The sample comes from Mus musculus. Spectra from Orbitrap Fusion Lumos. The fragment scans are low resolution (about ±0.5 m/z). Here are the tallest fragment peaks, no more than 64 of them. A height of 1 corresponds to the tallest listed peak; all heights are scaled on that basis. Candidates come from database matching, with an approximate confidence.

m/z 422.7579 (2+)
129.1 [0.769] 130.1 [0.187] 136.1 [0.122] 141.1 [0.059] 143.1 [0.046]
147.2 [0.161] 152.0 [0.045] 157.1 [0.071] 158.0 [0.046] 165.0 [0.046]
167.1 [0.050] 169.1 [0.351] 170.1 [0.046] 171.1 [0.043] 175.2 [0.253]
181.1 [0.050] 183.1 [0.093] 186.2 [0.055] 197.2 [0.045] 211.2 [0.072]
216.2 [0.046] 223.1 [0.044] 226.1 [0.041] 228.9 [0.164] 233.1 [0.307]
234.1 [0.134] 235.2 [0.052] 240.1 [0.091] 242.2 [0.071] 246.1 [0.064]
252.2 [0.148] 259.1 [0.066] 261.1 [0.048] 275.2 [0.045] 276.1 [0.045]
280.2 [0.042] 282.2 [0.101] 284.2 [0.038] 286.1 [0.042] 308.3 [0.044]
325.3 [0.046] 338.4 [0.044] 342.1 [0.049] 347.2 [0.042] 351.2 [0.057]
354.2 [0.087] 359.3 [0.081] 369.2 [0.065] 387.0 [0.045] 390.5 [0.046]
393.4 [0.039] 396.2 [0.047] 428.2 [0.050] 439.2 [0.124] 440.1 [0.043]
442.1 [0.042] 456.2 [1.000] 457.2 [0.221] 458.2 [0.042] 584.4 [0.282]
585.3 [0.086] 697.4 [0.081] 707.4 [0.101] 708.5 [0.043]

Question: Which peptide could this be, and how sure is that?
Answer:
1) M(ox)LKPLAR	99%

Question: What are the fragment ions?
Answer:
y1-H2O: 157.1
y1: 175.2
a2: 233.1
y2: 246.1
b2: 261.1
y3: 359.3
y4-NH3: 439.2
y4-NH3 isotope: 440.1
y4: 456.2
y4 isotope: 457.2
y5: 584.4
y5 isotope: 585.3
y6: 697.4

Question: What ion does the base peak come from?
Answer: The peak at m/z 456.2 is the ion y4, which here means the last 4 residues (PLAR), charge 1+.